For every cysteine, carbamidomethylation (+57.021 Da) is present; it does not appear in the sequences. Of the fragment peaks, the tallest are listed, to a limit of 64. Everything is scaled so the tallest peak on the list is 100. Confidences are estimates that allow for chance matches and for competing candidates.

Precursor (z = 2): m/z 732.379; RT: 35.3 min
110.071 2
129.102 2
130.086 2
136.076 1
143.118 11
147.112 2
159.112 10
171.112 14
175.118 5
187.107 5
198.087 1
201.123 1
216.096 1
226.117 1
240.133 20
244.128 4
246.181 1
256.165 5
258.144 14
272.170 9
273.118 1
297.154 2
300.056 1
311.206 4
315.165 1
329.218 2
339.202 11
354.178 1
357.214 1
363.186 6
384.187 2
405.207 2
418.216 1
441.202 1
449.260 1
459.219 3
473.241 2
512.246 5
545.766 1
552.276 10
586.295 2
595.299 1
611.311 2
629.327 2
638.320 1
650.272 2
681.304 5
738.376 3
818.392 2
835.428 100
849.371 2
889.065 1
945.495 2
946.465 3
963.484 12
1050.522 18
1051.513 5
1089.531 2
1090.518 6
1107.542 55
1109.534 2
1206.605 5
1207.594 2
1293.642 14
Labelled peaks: 175.118 is y1 | 405.207 is y3 | 552.276 is y4 | 738.376 is y6 | 835.428 is y7 | 418.216 is y7 2+ | 963.484 is y8 | 1050.522 is y9 | 1107.542 is y10 | 1206.605 is y11 | 1293.642 is y12 | 171.112 is b2 | 258.144 is b3 | 357.214 is b4 | 629.327 is b7 | 818.392 is y7-NH3 | 946.465 is y8-NH3 | 473.241 is y8-H2O 2+ | 1089.531 is y10-H2O | 1090.518 is y10-NH3 | 545.766 is y10-NH3 2+ | 595.299 is y11-NH3 2+ | 638.320 is y12-H2O 2+ | 240.133 is b3-H2O | 339.202 is b4-H2O | 611.311 is b7-H2O | 143.118 is a2 | 329.218 is a4 | 159.112 is int. VS-CO | 187.107 is int. VS | 198.087 is int. SQ-H2O | 216.096 is int. SQ | 226.117 is int. QP | 244.128 is int. SVG | 273.118 is int. GSQ
Leading candidate: AVSVGSQPSVFTER
Probability correct: 99%
Mods: none; Monoisotopic mass: 1462.7416 Da; Species: Homo sapiens; Measured neutral mass: 1462.743 Da; Order not fixed by the main ion series: A1-V2, S9-V10, T12-E13

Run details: Source species: Homo sapiens. Peptides were produced with trypsin as the protease. Ion dissociation was performed by HCD.